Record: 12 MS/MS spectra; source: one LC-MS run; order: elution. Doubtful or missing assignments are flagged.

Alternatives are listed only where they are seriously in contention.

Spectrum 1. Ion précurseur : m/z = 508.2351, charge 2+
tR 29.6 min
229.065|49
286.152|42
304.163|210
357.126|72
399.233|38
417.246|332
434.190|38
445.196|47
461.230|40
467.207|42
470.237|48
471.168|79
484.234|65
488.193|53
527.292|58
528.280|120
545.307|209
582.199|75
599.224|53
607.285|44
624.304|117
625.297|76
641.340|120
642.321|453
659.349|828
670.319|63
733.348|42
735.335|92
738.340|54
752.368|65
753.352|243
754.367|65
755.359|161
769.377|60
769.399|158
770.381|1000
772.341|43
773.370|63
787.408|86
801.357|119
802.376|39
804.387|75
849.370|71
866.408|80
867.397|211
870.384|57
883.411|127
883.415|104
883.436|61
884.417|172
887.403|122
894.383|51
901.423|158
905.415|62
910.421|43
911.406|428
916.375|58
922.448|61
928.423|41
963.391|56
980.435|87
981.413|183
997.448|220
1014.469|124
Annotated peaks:
y6 770.381
y5 642.321
y3 417.246
y6-NH3 753.352
y2 304.163
y4 545.307
y7 901.423
y7-H2O 883.411
y4-NH3 528.280
y5-H2O 624.304
b4 471.168
y5-NH3 625.297
b5-NH3 582.199
b3-NH3 357.126
y6-H2O 752.368
y4-H2O 527.292
b5 599.224
b2-NH3 229.065
y2-H2O 286.152
y3-H2O 399.233
Proposed peptide: NMQN[Ammonia-loss]QLER - tentative, 45% or NMQ[Ammonia-loss]NQLER - doubtful, 15%
The site of the modification is ambiguous.

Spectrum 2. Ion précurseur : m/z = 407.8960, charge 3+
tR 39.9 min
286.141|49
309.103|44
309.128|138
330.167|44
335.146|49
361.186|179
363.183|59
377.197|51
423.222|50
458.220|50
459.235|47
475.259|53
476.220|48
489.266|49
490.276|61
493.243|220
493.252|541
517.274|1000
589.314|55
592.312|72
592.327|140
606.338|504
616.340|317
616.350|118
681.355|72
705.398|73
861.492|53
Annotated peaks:
y4 517.274
b5 493.252
b6 606.338
y5 616.340
y3 361.186
b3 309.128
b7 705.398
b6-NH3 589.314
b8 861.492
int(K[Formyl]E) 286.141
b5-NH3 476.220
Proposed peptide: GNHIALVK[Formyl]EGR - fairly confident, 90%

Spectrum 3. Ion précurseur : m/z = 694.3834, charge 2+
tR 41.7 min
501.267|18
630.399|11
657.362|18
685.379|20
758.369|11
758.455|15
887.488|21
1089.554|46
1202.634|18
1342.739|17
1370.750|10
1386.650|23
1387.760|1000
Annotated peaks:
parent 1387.760
y10 1089.554
y8 887.488
parent-H2O²⁺ 685.379
b4 501.267
y11 1202.634
y7 758.455
b6 758.369
y6 630.399
Proposed peptide: K[Carbamidomethyl]LSDEQSALIAR - doubtful, 35% or [Carbamidomethyl]-KLSDEQSALIAR - doubtful, 5%
The site of the modification is ambiguous.

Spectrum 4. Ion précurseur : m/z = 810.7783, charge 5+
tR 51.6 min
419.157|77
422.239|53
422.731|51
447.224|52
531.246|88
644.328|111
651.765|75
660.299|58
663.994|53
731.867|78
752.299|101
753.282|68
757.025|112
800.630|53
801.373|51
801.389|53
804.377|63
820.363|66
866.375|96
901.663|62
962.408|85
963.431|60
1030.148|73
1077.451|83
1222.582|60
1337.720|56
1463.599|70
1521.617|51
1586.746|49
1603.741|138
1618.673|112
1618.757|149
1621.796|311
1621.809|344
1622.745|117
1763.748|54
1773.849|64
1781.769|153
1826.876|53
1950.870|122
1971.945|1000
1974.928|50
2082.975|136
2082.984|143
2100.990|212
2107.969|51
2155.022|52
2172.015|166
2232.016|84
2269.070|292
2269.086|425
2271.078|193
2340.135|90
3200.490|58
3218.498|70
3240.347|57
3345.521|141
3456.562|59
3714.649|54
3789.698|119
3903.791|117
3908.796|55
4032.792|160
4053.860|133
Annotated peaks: -
Proposed peptide: no reliable match

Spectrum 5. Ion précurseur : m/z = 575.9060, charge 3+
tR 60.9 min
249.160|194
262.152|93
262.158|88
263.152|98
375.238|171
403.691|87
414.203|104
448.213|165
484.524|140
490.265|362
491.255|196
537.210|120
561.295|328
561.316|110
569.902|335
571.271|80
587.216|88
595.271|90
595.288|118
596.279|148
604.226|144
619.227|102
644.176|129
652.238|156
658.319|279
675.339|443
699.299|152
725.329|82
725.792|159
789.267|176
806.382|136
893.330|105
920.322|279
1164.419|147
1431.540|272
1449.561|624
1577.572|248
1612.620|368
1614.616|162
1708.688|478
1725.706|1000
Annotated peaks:
parent 1725.706
y12 1449.561
y6 675.339
y13 1612.620
y4 490.265
parent-H2O³⁺ 569.902
y5 561.295
y6-NH3 658.319
b7 920.322
y12-H2O 1431.540
a2 249.160
b6 789.267
y3 375.238
y11-H2O²⁺ 652.238
y10²⁺ 604.226
y7 806.382
int(YQNM) 537.210
y2 262.152
y7²⁺ 403.691
Proposed peptide: LYQNMDMMNADISR and an aluminium ion in place of three protons (+23.958 Da), position not fixed by the fragments - fairly confident, 90%

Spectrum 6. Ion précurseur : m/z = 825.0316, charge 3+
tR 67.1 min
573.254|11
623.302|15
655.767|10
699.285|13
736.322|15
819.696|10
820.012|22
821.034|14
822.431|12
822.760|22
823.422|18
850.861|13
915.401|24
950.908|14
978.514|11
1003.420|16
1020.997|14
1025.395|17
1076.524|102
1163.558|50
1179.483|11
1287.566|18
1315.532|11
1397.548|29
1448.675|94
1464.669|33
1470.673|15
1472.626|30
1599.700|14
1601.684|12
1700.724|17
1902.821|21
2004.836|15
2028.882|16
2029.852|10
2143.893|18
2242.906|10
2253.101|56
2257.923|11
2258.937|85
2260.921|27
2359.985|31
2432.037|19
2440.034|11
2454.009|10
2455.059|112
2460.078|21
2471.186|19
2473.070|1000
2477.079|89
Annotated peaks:
parent 2473.070
y9 1076.524
y13 1448.675
y20 2258.937
y10 1163.558
y21 2359.985
b13 1397.548
y16²⁺ 915.401
y19 2143.893
y15 1700.724
b9 1025.395
y18 2028.882
y5 623.302
y14 1599.700
y17²⁺ 950.908
b5 573.254
b11 1179.483
Proposed peptide: LTDDQAETEPGMSPENLAEFEK plus a sodium ion in place of a proton (+21.982 Da), site not determined - fairly confident, 90%

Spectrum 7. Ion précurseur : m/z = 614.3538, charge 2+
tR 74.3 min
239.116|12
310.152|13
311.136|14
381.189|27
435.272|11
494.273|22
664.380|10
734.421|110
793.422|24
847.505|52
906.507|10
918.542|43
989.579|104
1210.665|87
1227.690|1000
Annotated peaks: -
Proposed peptide: no reliable match

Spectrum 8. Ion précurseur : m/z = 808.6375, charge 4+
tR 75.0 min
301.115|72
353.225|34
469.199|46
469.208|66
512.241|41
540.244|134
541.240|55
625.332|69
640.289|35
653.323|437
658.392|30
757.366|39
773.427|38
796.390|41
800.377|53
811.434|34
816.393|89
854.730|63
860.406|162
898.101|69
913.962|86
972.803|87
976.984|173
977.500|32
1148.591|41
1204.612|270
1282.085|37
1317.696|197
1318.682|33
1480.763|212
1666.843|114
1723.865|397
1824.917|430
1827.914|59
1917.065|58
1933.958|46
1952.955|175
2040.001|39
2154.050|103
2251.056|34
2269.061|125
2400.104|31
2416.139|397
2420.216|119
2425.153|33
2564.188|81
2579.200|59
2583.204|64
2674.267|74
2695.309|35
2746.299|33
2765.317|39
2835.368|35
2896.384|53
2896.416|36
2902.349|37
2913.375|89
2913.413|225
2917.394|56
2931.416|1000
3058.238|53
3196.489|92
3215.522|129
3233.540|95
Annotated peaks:
y25 2931.416
b8 653.323
y15 1824.917
y14 1723.865
y20 2416.139
y10 1204.612
y25-H2O 2913.413
y12 1480.763
y11 1317.696
y16 1952.955
y16²⁺ 976.984
y21³⁺ 860.406
b7 540.244
y19 2269.061
y13 1666.843
y18 2154.050
b9 816.393
y22-H2O 2674.267
b4 301.115
y22³⁺ 898.101
a8 625.332
b6 469.208
y21 2579.200
y17 2040.001
y6 773.427
y19-H2O 2251.056
y23-NH3 2746.299
y5 658.392
Proposed peptide: GGGEPAAIYFDNSQTGWYLGMDKDGQLK[Carbamidomethyl]R - leaning, 65%

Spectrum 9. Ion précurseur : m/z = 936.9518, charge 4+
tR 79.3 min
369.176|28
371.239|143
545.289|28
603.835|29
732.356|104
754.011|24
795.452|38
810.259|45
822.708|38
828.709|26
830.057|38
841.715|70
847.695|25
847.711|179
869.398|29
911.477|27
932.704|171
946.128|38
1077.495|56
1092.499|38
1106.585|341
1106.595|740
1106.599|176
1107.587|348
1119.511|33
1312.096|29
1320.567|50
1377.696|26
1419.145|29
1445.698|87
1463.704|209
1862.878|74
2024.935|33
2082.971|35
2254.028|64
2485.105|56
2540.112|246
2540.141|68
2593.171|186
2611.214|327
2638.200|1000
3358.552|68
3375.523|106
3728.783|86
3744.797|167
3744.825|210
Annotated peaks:
y11 1106.595
y26 2611.214
b25 2540.112
b15 1463.704
y26-H2O 2593.171
parent-NH3⁴⁺ 932.704
parent 3744.797
y3 371.239
y33 3375.523
b15²⁺ 732.356
y29²⁺ 1445.698
y33-NH3 3358.552
b22 2254.028
y8 795.452
b19 2024.935
y11-NH3²⁺ 545.289
int(N[Deamidated]GVP) 369.176
y14 1377.696
Proposed peptide: QAVADALWAAHNGGTPWDYGATNN[Deamidated]GVPVDGPNGVPVR - leaning, 75%

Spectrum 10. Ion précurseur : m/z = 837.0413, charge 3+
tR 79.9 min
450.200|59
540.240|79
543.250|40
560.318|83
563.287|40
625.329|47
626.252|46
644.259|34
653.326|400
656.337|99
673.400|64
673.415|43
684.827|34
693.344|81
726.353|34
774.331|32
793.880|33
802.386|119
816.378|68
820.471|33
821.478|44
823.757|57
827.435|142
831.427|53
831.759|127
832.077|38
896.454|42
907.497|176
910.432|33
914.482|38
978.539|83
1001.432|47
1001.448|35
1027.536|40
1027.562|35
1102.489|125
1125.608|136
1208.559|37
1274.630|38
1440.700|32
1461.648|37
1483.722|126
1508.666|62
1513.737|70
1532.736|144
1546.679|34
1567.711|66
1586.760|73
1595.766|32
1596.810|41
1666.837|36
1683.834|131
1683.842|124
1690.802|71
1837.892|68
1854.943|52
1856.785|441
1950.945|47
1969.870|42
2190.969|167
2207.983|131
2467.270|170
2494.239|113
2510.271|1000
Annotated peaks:
y15 1856.785
b8 653.326
y19-H2O 2190.969
y9 1102.489
b7 540.240
b9 816.378
b15 1508.666
y4 450.200
y8 1001.432
a8 625.329
y16 1969.870
y5 563.287
y6 726.353
Proposed peptide: GGGEPAAIYFDNSQTGW[Dioxidation]YLGMDK - tentative, 40%

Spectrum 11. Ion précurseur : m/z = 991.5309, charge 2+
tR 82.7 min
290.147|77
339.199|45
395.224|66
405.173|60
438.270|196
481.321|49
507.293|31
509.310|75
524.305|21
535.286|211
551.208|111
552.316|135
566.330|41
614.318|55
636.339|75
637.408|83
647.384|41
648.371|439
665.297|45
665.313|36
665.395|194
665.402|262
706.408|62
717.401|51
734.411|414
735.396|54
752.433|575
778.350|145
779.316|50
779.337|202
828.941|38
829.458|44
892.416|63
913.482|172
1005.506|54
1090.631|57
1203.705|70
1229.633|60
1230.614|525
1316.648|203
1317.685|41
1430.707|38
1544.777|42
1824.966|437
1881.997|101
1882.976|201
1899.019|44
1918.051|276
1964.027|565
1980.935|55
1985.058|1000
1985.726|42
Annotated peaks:
b8 752.433
y10 1230.614
b7-NH3 648.371
b8-H2O 734.411
b6-NH3 535.286
y6 779.337
y17 1882.976
b5 438.270
b7 665.395
y16²⁺ 913.482
b6 552.316
a7 637.408
y2 290.147
int(PALNL) 509.310
b12 1203.705
y7 892.416
y3 405.173
b11 1090.631
b8-NH3 735.396
y8 1005.506
y5 665.297
y13 1544.777
int(PQLIN) 566.330
b7-H2O 647.384
Proposed peptide: VGPALNLSPQLINLM[Oxidation]N[Deamidated]DR - confident, 98%

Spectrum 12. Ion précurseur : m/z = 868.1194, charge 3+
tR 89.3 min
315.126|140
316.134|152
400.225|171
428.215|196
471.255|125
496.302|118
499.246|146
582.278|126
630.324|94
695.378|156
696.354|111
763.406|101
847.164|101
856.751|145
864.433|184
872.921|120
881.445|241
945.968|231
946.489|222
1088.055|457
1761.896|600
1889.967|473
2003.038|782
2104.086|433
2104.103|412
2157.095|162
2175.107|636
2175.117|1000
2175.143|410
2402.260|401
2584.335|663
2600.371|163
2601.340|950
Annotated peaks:
y19 2175.117
y17 2003.038
y15 1761.896
y16 1889.967
y19²⁺ 1088.055
y18 2104.086
y21 2402.260
y15²⁺ 881.445
b4 428.215
y19-H2O 2157.095
b7-H2O 695.378
b5 499.246
b3 315.126
b6-H2O 582.278
a5 471.255
y15-NH3²⁺ 872.921
b7-NH3 696.354
y20³⁺ 763.406
Proposed peptide: AENIATIQPLITWVDTEHN[Ammonia-loss]AVQR - doubtful, 25% or AENIATIQPLITWVDTEHNAVQ[Ammonia-loss]R - doubtful, 10%
The site of the modification is ambiguous.

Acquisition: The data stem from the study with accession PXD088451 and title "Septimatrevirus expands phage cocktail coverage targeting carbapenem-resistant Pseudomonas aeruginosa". Enzymatic digestion was performed using trypsin. Instrument | timsTOF HT.